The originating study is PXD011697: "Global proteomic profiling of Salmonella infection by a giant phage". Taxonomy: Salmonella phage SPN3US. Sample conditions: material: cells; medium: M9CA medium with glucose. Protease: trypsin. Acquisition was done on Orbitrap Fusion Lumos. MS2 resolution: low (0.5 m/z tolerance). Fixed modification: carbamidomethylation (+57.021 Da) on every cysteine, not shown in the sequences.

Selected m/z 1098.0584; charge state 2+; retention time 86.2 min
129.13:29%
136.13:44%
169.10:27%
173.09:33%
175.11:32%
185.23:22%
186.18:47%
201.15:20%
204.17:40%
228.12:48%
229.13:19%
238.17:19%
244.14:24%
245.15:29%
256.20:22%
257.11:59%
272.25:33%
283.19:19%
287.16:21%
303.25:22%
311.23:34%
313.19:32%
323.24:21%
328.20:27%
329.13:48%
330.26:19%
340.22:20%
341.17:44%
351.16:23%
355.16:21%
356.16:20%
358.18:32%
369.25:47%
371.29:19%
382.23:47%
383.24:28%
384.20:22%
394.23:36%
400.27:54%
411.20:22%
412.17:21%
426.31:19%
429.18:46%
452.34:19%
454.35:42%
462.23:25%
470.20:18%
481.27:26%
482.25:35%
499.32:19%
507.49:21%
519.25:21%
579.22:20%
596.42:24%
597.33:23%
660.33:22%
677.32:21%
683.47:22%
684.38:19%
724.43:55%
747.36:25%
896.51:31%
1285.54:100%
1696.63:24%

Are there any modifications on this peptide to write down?
Nope.

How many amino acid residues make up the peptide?
The peptide is 21 residues long.

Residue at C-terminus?
The residue is arginine (R).

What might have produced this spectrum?
GQAATPASLLPYEGDLSSYVR [secure]

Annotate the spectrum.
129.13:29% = none
136.13:44% = imm(Y)
169.10:27% = b2-NH3
173.09:33% = none
175.11:32% = y1
185.23:22% = none
186.18:47% = b2
201.15:20% = none
204.17:40% = none
228.12:48% = none
229.13:19% = none
238.17:19% = none
244.14:24% = none
245.15:29% = none
256.20:22% = y2-H2O
257.11:59% = b3
272.25:33% = none
283.19:19% = none
287.16:21% = none
303.25:22% = none
311.23:34% = b4-NH3
313.19:32% = none
323.24:21% = none
328.20:27% = b4
329.13:48% = none
330.26:19% = none
340.22:20% = none
341.17:44% = none
351.16:23% = none
355.16:21% = none
356.16:20% = none
358.18:32% = none
369.25:47% = none
371.29:19% = none
382.23:47% = none
383.24:28% = none
384.20:22% = none
394.23:36% = none
400.27:54% = none
411.20:22% = b5-H2O
412.17:21% = none
426.31:19% = none
429.18:46% = b5
452.34:19% = none
454.35:42% = none
462.23:25% = none
470.20:18% = none
481.27:26% = none
482.25:35% = none
499.32:19% = none
507.49:21% = none
519.25:21% = none
579.22:20% = b7-H2O
596.42:24% = none
597.33:23% = b7
660.33:22% = none
677.32:21% = none
683.47:22% = none
684.38:19% = none
724.43:55% = y6
747.36:25% = y13-H2O²⁺
896.51:31% = y8
1285.54:100% = y11
1696.63:24% = none

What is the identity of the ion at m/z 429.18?
The ion observed at m/z 429.18 is b5. It represents the first 5 residues (GQAAT), charge 1+.

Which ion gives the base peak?
The ion y11 gives the peak at m/z 1285.54; it corresponds to the last 11 residues (PYEGDLSSYVR), charge 1+.

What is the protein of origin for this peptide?
Uncharacterized protein (SPN3US_0169, G5DER2), residues 423 to 443.